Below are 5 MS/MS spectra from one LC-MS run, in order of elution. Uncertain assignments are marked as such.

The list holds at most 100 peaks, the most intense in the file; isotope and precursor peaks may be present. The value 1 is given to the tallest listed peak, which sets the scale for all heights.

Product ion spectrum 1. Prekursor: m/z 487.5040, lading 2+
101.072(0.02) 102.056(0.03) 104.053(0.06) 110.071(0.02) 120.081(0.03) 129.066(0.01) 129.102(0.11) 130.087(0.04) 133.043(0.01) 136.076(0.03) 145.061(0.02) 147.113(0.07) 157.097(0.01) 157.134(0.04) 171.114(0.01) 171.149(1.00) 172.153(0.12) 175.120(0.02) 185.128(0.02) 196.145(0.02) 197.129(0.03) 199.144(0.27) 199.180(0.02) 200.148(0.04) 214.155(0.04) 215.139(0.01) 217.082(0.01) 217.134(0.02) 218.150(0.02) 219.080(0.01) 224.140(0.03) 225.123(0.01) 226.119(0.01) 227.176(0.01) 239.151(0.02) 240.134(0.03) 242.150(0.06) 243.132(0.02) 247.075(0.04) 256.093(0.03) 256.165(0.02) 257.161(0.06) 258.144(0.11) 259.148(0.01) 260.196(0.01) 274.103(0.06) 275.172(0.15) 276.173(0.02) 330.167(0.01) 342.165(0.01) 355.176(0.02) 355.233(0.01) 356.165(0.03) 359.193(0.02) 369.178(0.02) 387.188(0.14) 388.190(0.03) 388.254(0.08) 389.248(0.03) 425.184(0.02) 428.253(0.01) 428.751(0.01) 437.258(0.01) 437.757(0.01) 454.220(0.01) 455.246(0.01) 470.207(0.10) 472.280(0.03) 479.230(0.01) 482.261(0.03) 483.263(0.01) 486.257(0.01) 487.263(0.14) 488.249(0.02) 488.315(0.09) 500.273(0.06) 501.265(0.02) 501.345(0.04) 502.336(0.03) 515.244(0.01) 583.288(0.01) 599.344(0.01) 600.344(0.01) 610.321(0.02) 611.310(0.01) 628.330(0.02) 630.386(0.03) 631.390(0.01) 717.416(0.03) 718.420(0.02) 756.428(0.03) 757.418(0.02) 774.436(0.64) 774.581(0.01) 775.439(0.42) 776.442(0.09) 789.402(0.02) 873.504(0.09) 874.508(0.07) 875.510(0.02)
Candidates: no confident match
Observed mass: 972.993 Da
Seems to contain ions of: VVGSELIQK [z=2] - 147.11 (y_1); 199.14 (b_2); 256.17 (b_3); 275.17 (y_2); 388.25 (y_3); 630.39 (y_5); 717.42 (y_6); 774.44 (y_7); 873.50 (y_8)

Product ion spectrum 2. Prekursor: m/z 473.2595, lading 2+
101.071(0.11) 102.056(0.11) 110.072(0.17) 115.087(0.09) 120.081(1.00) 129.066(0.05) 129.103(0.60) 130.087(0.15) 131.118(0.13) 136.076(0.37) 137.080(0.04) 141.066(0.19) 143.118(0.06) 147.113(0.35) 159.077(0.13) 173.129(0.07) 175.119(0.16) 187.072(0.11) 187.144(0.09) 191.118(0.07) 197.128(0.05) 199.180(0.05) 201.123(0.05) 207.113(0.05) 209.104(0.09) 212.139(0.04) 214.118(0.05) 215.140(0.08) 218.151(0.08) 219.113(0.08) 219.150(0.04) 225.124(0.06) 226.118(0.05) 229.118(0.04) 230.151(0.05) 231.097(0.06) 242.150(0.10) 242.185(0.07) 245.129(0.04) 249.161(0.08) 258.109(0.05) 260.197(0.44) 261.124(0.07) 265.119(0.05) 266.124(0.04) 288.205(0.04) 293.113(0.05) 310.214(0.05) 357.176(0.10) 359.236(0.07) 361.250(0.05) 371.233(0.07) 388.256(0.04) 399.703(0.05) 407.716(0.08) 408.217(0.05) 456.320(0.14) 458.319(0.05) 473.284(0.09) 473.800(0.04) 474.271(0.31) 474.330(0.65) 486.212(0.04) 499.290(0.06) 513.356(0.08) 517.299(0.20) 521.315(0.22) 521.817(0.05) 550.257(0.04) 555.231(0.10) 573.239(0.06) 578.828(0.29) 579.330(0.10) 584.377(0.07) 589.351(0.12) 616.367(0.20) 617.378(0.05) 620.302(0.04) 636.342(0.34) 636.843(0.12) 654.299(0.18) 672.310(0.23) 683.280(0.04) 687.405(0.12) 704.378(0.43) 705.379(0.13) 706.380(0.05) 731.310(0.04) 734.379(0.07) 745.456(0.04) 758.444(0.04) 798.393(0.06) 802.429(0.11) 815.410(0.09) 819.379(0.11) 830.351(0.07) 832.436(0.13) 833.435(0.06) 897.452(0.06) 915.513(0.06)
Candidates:
* IQDMVAIR: highly likely, 85%
Elemental formula: C40H72N12O12S | Calculated monoisotopic mass: 944.5113 Da | Mass error: -7.3 ppm | Bond coverage: 5 of 7 | Observed mass: 944.504 Da
Peak annotations: 704.38 (y_6); 175.12 (y_1); 832.44 (y_7); 705.38 (y_6+i); 589.35 (y_5); 101.07 (immonium Q); 242.15 (b_2); 357.18 (b_3); 815.41 (y_7-NH3); 407.72 (y_7-H2O^2); 833.44 (y_7+i); 225.12 (b_2-NH3); 706.38 (y_6+2i); 408.22 (y_7-H2O^2+i); 288.21 (y_2)

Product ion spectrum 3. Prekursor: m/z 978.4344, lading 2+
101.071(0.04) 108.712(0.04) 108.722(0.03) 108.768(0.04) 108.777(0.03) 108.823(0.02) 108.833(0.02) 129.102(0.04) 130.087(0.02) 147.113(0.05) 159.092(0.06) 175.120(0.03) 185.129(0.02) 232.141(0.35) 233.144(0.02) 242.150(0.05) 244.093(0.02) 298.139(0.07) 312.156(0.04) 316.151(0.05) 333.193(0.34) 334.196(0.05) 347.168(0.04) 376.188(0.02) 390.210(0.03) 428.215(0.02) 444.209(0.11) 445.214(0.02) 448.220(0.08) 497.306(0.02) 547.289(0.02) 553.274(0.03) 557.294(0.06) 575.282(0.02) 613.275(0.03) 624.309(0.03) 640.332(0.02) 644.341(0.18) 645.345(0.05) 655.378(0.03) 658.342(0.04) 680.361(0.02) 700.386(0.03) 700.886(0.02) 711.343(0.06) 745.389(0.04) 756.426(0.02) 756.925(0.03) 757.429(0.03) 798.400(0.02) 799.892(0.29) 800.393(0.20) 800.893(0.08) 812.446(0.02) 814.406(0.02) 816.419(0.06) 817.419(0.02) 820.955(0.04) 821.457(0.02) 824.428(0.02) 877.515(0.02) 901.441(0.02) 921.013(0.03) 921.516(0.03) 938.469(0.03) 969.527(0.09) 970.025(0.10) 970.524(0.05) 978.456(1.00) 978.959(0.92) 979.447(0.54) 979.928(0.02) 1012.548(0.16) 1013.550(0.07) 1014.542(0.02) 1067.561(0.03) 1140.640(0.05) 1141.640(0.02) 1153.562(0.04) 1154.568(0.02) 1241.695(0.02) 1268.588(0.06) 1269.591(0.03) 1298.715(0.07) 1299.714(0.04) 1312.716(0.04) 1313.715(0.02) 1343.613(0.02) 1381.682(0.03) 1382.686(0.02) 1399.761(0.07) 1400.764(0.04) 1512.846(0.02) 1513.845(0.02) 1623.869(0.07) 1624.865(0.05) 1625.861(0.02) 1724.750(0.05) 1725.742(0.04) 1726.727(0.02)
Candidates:
* [+42.0106]-EEGDFSGSSVRSEVTDGR: about even, 45%
Observed mass: 1954.854 Da
Peak annotations: 232.14 (y_2); 799.89 (y_15^2); 800.39 (y_15^2+i); 448.22 (y_4); 800.89 (y_15^2+2i); 1724.75 (b_16); 1725.74 (b_16+i); 347.17 (y_3); 553.27 (y_10^2); 175.12 (y_1); 233.14 (y_2+i); 547.29 (y_5); 901.44 (y_8-H2O)
Probably co-isolated: LAQDFLDSQNLSAYNTR [z=2] - 185.13 (b_2); 390.21 (y_3); 428.22 (b_4); 575.28 (b_5); 624.31 (y_5); 711.34 (y_6); 824.43 (y_7); 938.47 (y_8); 1153.56 (y_10); 1268.59 (y_11); 1381.68 (y_12)

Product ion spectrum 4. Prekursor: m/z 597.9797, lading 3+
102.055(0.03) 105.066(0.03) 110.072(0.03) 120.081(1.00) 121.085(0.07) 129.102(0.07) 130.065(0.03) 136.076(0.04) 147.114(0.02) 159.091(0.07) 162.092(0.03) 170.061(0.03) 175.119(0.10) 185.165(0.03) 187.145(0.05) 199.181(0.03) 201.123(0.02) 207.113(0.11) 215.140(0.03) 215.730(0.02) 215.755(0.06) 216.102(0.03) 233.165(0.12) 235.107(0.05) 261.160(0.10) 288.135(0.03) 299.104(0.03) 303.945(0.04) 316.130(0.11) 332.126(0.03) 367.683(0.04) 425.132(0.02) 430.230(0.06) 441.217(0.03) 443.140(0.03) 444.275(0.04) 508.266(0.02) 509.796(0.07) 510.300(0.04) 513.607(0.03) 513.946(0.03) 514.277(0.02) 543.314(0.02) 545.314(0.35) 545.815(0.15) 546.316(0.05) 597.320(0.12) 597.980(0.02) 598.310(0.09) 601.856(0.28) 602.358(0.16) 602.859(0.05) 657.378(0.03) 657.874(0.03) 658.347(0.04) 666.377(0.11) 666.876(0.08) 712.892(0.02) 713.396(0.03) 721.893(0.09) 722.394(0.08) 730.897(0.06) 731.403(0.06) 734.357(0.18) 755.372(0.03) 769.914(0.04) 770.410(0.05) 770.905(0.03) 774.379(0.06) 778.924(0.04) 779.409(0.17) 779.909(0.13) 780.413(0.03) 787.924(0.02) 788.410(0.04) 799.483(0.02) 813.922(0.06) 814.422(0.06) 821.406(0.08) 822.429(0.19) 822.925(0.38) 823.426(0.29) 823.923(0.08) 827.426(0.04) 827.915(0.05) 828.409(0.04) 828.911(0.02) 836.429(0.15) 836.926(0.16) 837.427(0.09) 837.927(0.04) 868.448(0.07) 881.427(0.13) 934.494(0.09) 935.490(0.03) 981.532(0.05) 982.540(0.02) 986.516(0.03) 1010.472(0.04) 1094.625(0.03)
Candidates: unassigned
Observed mass: 1790.917 Da

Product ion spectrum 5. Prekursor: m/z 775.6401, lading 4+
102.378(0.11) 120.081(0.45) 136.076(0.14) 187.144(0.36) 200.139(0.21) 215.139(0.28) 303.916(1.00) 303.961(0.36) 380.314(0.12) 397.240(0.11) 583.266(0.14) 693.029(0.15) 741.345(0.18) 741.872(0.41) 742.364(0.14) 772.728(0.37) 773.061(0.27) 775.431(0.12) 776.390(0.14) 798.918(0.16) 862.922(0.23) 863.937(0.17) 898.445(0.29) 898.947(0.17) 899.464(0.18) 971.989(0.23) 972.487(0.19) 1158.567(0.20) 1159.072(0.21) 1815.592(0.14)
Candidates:
* ESGDVLLSGADIFAELGEVISGAKPAHC[+57.0215]EK: about even, 60%
Observed mass: 3098.531 Da
Peak annotations: 120.08 (immonium F); 741.87 (y_14^2); 898.45 (y_17^2); 971.99 (y_18^2); 862.92 (y_16^2); 972.49 (y_18^2+i); 741.35 (y_6); 898.95 (y_17^2+i); 583.27 (b_6-H2O)

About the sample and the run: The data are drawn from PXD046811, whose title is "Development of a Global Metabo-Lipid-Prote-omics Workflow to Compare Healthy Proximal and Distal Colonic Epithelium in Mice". The sample under study is from Mus musculus. Experimental condition: genotype: wild type; health: healthy. Proteins were cut into peptides with trypsin. The instrument in this experiment was Q Exactive HF-X; ions were fragmented by HCD.